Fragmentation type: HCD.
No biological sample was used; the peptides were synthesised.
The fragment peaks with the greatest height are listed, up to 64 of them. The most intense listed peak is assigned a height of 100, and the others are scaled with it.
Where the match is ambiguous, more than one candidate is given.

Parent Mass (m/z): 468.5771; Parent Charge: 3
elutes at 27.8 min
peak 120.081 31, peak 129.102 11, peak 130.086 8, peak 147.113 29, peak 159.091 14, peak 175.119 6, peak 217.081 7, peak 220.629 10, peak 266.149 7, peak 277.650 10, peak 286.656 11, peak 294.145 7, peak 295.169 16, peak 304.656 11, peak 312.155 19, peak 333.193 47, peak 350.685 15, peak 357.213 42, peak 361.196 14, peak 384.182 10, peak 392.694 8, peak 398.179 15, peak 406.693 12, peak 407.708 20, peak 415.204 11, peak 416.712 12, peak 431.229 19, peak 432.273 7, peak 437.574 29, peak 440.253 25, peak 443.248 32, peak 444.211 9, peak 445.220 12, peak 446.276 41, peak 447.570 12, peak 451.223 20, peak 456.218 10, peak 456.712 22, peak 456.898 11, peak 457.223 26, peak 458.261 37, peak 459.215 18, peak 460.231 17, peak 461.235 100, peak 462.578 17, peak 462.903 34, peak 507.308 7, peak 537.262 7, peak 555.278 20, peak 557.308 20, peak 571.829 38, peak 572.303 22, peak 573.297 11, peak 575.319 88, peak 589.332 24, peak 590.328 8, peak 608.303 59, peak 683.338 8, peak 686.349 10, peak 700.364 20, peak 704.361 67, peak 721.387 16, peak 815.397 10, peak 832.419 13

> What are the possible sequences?
KDITNQEEIWK, probability 0.99

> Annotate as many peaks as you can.
129.102 is y1-H2O, 130.086 is y1-NH3, 147.113 is y1, 159.091 is imm W, 220.629 is b4-H2O 2+, 277.650 is b5-H2O 2+, 286.656 is b5 2+, 333.193 is y2, 350.685 is b6 2+, 357.213 is b3, 406.693 is b7-NH3 2+, 407.708 is y6-H2O 2+, 415.204 is b7 2+, 416.712 is y6 2+, 440.253 is b4-H2O, 444.211 is int. DITN, 446.276 is y3, 458.261 is b4, 462.578 is p-H2O 3+, 462.903 is p-NH3 3+, 555.278 is b5-NH3, 557.308 is y4-H2O, 572.303 is b5, 575.319 is y4, 683.338 is b6-NH3, 686.349 is y5-H2O, 700.364 is b6, 704.361 is y5, 815.397 is y6-NH3, 832.419 is y6